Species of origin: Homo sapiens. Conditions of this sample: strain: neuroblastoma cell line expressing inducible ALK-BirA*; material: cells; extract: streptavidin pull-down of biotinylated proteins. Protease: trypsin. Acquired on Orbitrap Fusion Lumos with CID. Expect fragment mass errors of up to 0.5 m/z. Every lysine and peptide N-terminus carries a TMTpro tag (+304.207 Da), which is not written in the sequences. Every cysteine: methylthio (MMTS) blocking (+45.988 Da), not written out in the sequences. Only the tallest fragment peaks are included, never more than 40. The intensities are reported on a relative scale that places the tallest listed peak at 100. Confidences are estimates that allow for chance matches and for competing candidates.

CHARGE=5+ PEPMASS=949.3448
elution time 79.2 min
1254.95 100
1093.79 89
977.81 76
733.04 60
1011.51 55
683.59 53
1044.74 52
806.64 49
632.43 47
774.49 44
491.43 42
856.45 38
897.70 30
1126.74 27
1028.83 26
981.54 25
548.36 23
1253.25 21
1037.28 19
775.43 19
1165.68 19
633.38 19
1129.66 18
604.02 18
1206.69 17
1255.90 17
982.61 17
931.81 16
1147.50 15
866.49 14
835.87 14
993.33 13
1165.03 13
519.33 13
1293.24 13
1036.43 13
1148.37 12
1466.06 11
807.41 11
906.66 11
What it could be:
1) TLLPHDPTADVFVTPAEEKPIEIQWVKPEPK as its M+1 isotope: 0.85
Modified residues: only the fixed ones
Species: Homo sapiens
Fragment matches:
y2 548.36
y4 774.49
y5 1206.69
y5 2+ 604.02
y10 2+ 931.81
y13 2+ 1253.25
y17 2+ 1466.06
y17 3+ 977.81
y18 3+ 1011.51
y22 3+ 1165.03
b2 519.33
b3 632.43
b5 866.49
b6 981.54
b10 2+ 683.59
b11 2+ 733.04
b12 2+ 806.64
b13 2+ 856.45
b14 2+ 906.66
a2 or b6 2+ 491.43
b3 iso1 633.38
y4 iso1 775.43
b6 iso1 982.61